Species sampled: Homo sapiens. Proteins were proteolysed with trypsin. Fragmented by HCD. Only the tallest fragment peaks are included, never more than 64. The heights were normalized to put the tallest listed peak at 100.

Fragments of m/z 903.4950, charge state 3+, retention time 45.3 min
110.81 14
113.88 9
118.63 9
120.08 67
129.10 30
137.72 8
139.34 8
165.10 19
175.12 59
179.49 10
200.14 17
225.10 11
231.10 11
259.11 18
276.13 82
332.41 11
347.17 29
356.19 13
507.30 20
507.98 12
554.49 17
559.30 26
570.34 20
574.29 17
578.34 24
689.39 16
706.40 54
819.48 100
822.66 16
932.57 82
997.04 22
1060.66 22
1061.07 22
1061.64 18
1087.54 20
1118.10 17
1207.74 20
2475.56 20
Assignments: y1 175.12, y5 578.34, y6 706.40, y7 819.48, y8 932.57, y9 1060.66, y10 1207.74, y17++ 1061.07, b2 276.13, b3 347.17, b2-NH3 259.11, b5-H2O 570.34, AK internal 200.14, IQN internal 356.19, imm F 120.08
Call: FQAKLEHEYIQNFKILQAGFKR
Confidence: firm, 99%
Alternatives: -
Modified residues: none
Elemental formula: C127H194N34O32
Monoisotopic mass: 2707.4598 Da
Error: +1.2 ppm
Residues whose order the peaks leave open: F1-Q2, K4-L5, E6-N12, A18-K21